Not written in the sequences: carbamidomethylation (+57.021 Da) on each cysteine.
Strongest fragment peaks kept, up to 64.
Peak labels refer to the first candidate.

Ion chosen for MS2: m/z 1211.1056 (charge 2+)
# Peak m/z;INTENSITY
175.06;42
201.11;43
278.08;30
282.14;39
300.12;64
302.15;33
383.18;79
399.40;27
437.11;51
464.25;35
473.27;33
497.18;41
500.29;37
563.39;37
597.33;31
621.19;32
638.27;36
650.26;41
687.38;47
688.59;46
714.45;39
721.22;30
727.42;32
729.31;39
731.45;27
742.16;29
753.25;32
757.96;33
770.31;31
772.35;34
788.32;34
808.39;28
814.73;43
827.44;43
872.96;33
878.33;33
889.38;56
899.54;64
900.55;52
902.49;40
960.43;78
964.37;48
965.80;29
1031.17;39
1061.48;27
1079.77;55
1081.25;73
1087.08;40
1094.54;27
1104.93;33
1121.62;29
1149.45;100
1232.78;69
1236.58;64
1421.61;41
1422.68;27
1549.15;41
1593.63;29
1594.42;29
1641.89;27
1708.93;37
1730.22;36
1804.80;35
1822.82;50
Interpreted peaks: 175.06 = y1, 201.11 = b2, 302.15 = b3, 383.18 = b4-H2O, 473.27 = y4, 500.29 = b5, 687.38 = y6, 788.32 = y7, 889.38 = y8, 960.43 = y9, 1061.48 = y10, 1421.61 = y14, 1422.68 = y14 isotope, 1593.63 = y16, 1708.93 = y17, 1822.82 = y18
Leading candidate: TVTVVVNDGDADSSTATTTINIAR
Assignment confidence: near certain
PTMs: none; Formula: C99H169N29O41; Explained intensity: 26%; Cleavages seen: 14 of 23; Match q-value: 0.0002; Taxon: Trichodesmium erythraeum

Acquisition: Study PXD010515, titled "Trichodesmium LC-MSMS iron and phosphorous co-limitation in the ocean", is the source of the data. Species sampled: Trichodesmium erythraeum IMS101. Protease: trypsin. Spectra from Orbitrap Fusion. Fragment masses are of low resolution, good to about 0.5 m/z.